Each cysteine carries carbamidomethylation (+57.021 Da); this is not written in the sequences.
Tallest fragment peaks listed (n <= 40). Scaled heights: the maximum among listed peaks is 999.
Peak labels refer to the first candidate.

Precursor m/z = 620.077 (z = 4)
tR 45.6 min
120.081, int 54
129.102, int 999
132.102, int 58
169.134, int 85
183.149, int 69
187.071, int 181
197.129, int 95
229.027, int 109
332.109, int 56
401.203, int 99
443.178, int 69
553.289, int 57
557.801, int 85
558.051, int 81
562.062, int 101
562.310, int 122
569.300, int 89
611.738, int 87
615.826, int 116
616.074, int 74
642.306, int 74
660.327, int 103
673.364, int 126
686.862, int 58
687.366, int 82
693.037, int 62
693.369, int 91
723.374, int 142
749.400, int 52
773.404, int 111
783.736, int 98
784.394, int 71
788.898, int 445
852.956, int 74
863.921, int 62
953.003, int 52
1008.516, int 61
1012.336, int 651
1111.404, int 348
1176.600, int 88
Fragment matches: 401.203: y4; 569.300: y6; 788.898: y15++; 852.956: y16++; 953.003: y18++; 673.364: y19+++; 783.736: y22+++; 660.327: b6; 773.404: b7; 693.037: b19+++; 187.071: y2-H2O; 1176.600: y11-H2O; 443.178: b4-NH3; 642.306: b6-H2O; 615.826: p-NH3++++; 332.109: internal-DTD; 616.074: p-NH3++++ 13C; 693.369: b19+++ 13C
Best match: KDTDISIKPEGVREPDKPAPVEG, probable, 90%
Modified residues: none; Molecular formula: C107H177N29O38; Calculated monoisotopic mass: 2476.2809 Da; Matched intensity: 36%; Bond coverage: 8 of 22; Protein: Reticulon-1 (RTN1, Q16799); Protein positions: 225-247; Precursor neutral mass: 2476.279 Da; Order taken from the database: D2-D4, P9-K17, P18-A19, P20-G23

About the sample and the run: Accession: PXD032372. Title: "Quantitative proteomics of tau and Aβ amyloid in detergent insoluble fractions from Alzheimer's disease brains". The sample derives from Homo sapiens. Protease for the digest: Lys-N. The spectra come from Orbitrap Eclipse, and fragmentation was by HCD.